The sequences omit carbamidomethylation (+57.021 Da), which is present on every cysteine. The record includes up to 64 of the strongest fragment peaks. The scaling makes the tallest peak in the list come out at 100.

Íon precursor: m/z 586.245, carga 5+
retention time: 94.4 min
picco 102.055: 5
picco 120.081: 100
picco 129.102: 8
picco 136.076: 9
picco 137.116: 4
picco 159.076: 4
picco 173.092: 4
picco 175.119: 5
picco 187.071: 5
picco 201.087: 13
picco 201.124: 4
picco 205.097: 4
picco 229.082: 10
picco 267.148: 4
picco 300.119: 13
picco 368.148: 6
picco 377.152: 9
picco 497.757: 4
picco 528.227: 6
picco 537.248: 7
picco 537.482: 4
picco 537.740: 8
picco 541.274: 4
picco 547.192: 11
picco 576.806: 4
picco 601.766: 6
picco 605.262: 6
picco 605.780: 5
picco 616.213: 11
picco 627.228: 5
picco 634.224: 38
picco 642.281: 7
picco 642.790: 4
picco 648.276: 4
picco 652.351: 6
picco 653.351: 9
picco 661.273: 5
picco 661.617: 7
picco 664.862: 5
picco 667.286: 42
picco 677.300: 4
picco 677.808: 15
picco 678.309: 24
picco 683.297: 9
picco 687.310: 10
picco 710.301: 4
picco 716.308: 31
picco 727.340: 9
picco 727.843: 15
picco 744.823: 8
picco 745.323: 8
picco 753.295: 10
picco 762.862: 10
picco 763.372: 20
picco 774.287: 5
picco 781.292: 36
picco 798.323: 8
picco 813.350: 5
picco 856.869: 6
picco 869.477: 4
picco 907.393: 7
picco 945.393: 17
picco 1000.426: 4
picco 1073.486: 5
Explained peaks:
175.119 y_1
683.297 y_5
798.323 y_6
945.393 y_7
1073.486 y_8
537.248 y_8^2
605.780 y_9^2
687.310 y_10^2
744.823 y_11^2
813.350 y_12^2
856.869 y_13^2
907.393 y_14^2
605.262 y_14^3
648.276 y_15^3
1000.426 y_16^2
667.286 y_16^3
716.308 y_17^3
547.192 b_4
634.224 b_5
781.292 b_6
678.309 y_10-H2O^2
616.213 b_5-H2O
753.295 a_6
159.076 int. GE-CO
187.071 int. GE
205.097 int. FG
102.055 Imm-E
120.081 Imm-F
136.076 Imm-Y
745.323 y_11^2 iso1
Best hit: CRDDSFFGETSHN[+0.9840]YHKFDSEYER - 99%
PTMs: deamidation on N13
Calculated mass: 2926.1889 Da
Matched intensity: 65%
Protein match: Matrin-3 (MATR3, P43243)
Taxon: Homo sapiens
Precursor neutral mass: 2926.189 Da
Order not fixed by the main ion series: C1-D4, S19-E22

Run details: The sample under study is from Homo sapiens. Experimental condition: material: prostate tissue, FFPE radical prostatectomy; extract: whole cell protein extract, FASP digest; method: super-SILAC spike-in, SAX fractionation, Q Exactive. Peptides were generated by digestion with trypsin. How were the ions fragmented? By HCD.